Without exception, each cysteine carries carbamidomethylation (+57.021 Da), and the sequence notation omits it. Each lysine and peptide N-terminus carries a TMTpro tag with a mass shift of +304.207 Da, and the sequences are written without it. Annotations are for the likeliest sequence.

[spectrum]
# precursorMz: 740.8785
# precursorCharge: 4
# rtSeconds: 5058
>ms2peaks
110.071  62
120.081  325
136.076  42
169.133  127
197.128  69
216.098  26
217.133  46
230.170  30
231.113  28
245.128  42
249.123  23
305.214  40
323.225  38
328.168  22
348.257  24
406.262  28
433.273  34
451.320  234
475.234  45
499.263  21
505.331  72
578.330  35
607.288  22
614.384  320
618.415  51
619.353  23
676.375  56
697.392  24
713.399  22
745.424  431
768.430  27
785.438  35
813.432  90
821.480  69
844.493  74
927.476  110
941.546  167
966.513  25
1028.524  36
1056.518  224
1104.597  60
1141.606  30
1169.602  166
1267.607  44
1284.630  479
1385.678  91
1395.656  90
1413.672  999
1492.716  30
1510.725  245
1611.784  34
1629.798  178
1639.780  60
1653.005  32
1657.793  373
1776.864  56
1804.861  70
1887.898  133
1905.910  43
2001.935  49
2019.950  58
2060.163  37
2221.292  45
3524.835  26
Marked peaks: 1413.67 b9+, 1284.63 b8+, 745.42 y3+, 1657.79 b11+, 120.08 Imm-F, 614.38 y2+, 1510.73 b10+, 451.32 y1+, 1056.52 b6+, 1629.80 a11+, 941.55 y5+, 1169.60 b7+, 1887.90 b13-H2O+, 169.13 internal PV-CO, 927.48 b5+, 1385.68 a9+, 1395.66 b9-H2O+, 813.43 b4+, 844.49 y4+, 1804.86 b12+, 197.13 internal PV, 110.07 Imm-H, 1639.78 b11-H2O+, 2019.95 b14+, 1776.86 a12+, 676.38 b3+, 2001.94 b14-H2O+, 217.13 internal PF-CO, 1267.61 b8-NH3+, 1905.91 b13+, 136.08 Imm-Y, 245.13 internal PF, 305.21 cleaved tag, 1028.52 a6+, 785.44 a4+, 433.27 b1+, 1492.72 b10-H2O+, 1141.61 a7+, 231.11 internal FT-H2O, 216.10 internal TN, 249.12 internal FT, 619.35 b2+, 607.29 internal PFFTN, 328.17 internal PVM
First choice: QWGHNELDEPFFTNPVMYK [confident]
Precursor error: +0.8 ppm
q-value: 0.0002
Order not shown by the fragments: none

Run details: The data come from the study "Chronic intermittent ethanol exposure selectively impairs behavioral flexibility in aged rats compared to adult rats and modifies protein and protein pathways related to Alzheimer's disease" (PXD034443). The sample was sourced from Rattus norvegicus. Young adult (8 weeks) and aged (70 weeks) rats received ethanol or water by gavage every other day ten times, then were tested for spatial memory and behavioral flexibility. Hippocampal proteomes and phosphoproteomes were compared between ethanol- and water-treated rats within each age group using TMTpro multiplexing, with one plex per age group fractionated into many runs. Sample details: material: hippocampus; time: aged (70 weeks old at start); tmt mix: ethanol gavage and water gavage rats; fraction: 4. Cleaved with trypsin. What were the spectra measured on? Q Exactive HF.